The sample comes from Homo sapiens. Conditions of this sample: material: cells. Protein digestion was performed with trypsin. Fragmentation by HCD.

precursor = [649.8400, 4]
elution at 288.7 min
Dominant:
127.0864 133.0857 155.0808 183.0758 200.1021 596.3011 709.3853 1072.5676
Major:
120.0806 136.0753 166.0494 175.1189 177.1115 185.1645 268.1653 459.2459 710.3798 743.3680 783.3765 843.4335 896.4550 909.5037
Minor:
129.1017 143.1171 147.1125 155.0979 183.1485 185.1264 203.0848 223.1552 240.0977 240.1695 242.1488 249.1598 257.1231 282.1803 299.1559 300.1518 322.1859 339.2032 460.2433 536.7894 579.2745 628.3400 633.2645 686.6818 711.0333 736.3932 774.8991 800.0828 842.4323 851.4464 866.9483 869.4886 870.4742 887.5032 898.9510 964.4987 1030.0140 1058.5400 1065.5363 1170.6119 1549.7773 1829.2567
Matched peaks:
  175.1189 y1 +R
  322.1859 y2 +F
  459.2459 y3 +H
  596.3011 y4 +H
  709.3853 y5 +L
  909.5037 y7 +SI
  1072.5676 y8 +Y
  536.7894 y8(2+)
  774.8991 y12(2+)
  843.4335 y13(2+) +H
  964.4987 y15(2+) +LQ[+0.9840]
  1030.0140 y16(2+) +M
  1065.5363 y17(2+) +A
  1170.6119 y19(2+) +PL
  842.4323 y21(3+) +QG
  200.1021 b2 +AQ
  257.1231 b3 +G
  579.2745 y4-NH3
  898.9510 y14-H2O(2+)
  183.0758 b2-NH3
  240.0977 b3-NH3
  127.0864 internal-GP-CO
  155.0808 internal-GP
  185.1264 internal-LA
  203.0848 internal-AM
  268.1653 internal-GPL
  282.1803 internal-PLA
  339.2032 internal-GPLA
  120.0806 imm F
  136.0753 imm Y
Hits: {"AQGPLAMLQ[+0.9840]HFDTIYSILHHFR": "50%", "AQGPLAMLQHFDTIYSILHHFR at M+1": "40%"}
Deamidation and a 13C precursor both add about 1 Da.
Organism: Homo sapiens